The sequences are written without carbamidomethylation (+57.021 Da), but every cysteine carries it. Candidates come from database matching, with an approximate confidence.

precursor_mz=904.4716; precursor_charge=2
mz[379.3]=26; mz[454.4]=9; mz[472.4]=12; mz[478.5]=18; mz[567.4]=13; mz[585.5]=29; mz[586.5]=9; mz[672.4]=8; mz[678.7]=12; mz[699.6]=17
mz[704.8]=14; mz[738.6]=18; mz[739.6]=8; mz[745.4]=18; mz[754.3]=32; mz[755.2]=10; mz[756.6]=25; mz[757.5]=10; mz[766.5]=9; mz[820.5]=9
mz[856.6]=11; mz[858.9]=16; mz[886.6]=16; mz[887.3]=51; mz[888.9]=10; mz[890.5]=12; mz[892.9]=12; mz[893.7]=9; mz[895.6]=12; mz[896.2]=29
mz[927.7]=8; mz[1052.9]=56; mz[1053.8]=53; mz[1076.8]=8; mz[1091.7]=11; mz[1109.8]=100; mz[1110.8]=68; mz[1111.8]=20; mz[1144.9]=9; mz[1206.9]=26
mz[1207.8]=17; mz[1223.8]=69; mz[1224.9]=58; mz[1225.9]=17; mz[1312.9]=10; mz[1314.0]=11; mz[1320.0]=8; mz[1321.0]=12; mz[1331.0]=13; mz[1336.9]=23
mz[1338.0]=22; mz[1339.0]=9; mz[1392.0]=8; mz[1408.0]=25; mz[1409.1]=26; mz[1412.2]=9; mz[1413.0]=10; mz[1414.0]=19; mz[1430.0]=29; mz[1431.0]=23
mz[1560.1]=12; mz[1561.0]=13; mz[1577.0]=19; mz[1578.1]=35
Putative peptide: DSVVALNGPSW[Trp->Kynurenin]TVVFGR
Estimated probability: 85%
Monoisotopic mass: 1806.9264 Da
Order not fixed by the main ion series: D1-V3, P9-W11, T12-V13, G16-R17
Fragment annotation:
379.3	y3+
478.5	y4+
678.7	y6+
1052.9	y9+
1109.8	y10+
1223.8	y11+
1336.9	y12+
1408.0	y13+
704.8	y13++
754.3	y14++
472.4	b5+
585.5	b6+
699.6	b7+
756.6	b8+
1331.0	b13+
1430.0	b14+
1577.0	b15+
1091.7	y10-H2O+
1320.0	y12-NH3+
454.4	b5-H2O+
567.4	b6-H2O+
738.6	b8-H2O+
1312.9	b13-H2O+
1314.0	b13-NH3+
1413.0	b14-NH3+
1560.1	b15-NH3+
895.6	precursor-H2O++
586.5	b6+ M+1
757.5	b8+ M+1
1110.8	y10+ M+1
1224.9	y11+ M+1
1338.0	y12+ M+1
1409.1	y13+ M+1
1431.0	b14+ M+1
1561.0	b15-NH3+ M+1

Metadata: Sample source (organism): Selaginella moellendorffii. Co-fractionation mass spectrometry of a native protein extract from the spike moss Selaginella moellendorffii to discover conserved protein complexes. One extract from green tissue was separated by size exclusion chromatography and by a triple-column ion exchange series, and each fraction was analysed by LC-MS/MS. Conditions of this sample: run type: fraction series; material: green tissue; extract: native protein extract, size exclusion chromatography; fraction: SEC fraction 33. Enzyme used for proteolysis: trypsin. The mass spectrometer used for acquisition was Orbitrap Fusion Lumos. Fragments were measured at unit resolution, so match them within 0.5 m/z.